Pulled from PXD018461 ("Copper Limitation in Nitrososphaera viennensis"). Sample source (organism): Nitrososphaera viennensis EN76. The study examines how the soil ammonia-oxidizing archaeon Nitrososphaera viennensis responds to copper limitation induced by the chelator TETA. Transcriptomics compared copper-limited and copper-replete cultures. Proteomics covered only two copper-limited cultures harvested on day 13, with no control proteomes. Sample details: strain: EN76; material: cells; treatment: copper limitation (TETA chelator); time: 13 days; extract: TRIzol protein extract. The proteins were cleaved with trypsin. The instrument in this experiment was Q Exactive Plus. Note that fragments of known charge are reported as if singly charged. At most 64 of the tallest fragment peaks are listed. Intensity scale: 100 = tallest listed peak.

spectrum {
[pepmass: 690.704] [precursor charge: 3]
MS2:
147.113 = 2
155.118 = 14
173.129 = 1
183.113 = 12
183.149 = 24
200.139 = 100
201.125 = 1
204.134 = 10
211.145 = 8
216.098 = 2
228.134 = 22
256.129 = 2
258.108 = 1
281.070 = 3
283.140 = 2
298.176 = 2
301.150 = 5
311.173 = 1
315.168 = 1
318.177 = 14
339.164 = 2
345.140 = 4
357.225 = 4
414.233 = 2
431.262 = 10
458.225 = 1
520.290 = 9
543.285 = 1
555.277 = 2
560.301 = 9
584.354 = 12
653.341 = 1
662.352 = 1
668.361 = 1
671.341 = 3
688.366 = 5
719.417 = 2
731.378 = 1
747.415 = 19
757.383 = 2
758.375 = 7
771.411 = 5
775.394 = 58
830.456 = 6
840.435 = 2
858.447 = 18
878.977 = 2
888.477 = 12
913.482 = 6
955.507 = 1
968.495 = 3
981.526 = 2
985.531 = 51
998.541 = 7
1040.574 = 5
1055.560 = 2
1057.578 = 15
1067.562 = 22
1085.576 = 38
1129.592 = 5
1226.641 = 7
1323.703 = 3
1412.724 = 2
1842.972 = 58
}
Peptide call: NISLRYPPGSPISQELNGK
Reliability: firm
Other contenders: none found
Elemental formula: C91H148N26O29
Backbone bonds with an ion: 16 of 18
Protein match: Uncharacterized protein (NVIE_001500, A0A060HFG1)
Organism: Nitrososphaera viennensis
Measured neutral mass: 2069.090 Da
Stretches of unproven order: N1-I2, L4-R5
Peaks accounted for: 147.113 y(1) | 173.129 int IS-CO | 183.113 int IS-H2O | 183.149 int PI-CO | 200.139 a(2) | 201.125 int IS | 204.134 y(2) | 211.145 int PI | 216.098 int SQ | 228.134 b(2) | 258.108 int QE | 298.176 int SPI | 301.150 y(3)-NH3 | 315.168 b(3) | 318.177 y(3) | 339.164 int PPGS | 345.140 int SQE | 357.225 int SLR | 414.233 y(4)-NH3 | 431.262 y(4) | 458.225 int ISQE | 520.290 int SLRY | 543.285 b(10)²⁺ | 555.277 int PISQE | 560.301 y(5) | 584.354 b(5) | 653.341 y(13)-H2O²⁺ | 662.352 y(13)²⁺ | 668.361 int PISQEL | 671.341 y(6)-NH3 | 688.366 y(6) | 719.417 a(6) | 747.415 b(6) | 757.383 y(7)-H2O | 758.375 y(7)-NH3 | 775.394 y(7) | 888.477 y(8) | 913.482 y(17)-NH3²⁺ | 968.495 y(9)-NH3 | 981.526 b(9)-NH3 | 985.531 y(9) | 998.541 b(9) | 1057.578 a(10) | 1067.562 b(10)-H2O | 1085.576 b(10) | 1129.592 y(11) | 1226.641 y(12) | 1323.703 y(13) | 1842.972 y(17)